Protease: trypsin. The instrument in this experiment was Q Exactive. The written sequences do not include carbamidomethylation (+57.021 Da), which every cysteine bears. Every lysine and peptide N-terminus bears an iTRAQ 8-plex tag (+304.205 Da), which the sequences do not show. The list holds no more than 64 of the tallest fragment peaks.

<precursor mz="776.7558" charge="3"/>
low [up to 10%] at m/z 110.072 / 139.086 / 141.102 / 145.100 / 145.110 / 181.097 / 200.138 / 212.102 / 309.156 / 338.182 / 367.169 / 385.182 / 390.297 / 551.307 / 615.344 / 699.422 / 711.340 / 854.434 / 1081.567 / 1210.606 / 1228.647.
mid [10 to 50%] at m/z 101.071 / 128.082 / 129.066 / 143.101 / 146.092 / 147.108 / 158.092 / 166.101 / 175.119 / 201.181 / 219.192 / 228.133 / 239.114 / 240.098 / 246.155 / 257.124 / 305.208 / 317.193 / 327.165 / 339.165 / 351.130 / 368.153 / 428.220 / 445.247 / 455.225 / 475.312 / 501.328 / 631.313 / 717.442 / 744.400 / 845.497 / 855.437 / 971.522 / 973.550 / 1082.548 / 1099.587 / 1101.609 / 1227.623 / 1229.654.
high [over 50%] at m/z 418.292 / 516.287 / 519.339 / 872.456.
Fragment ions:
175.12 y1+
246.16 y2+
317.19 y3+
445.25 y4+
516.29 y5+
631.31 y6+
744.40 y7+
872.46 y8+
971.52 y9+
1099.59 y10+
1227.62 y11+
418.29 b1+
519.34 b2+
717.44 b4+
845.50 b5+
973.55 b6+
1101.61 b7+
1229.65 b8+
158.09 y1-NH3+
428.22 y4-NH3+
854.43 y8-H2O+
855.44 y8-NH3+
1081.57 y10-H2O+
1082.55 y10-NH3+
1210.61 y11-NH3+
501.33 b2-H2O+
699.42 b4-H2O+
390.30 a1+
200.14 internal QV-CO
228.13 internal QV
257.12 internal QQ
309.16 internal PTQ-H2O
327.17 internal PTQ
385.18 internal QQQ
455.23 internal PTQQ
711.34 internal PTQQQQ
101.07 imm. Q
Best match: ITPTQQQQQVQLDAQAAR
Assignment confidence: 99%
Modified residues: only the fixed ones; Theoretical neutral mass: 2327.2500 Da; Explained intensity: 74%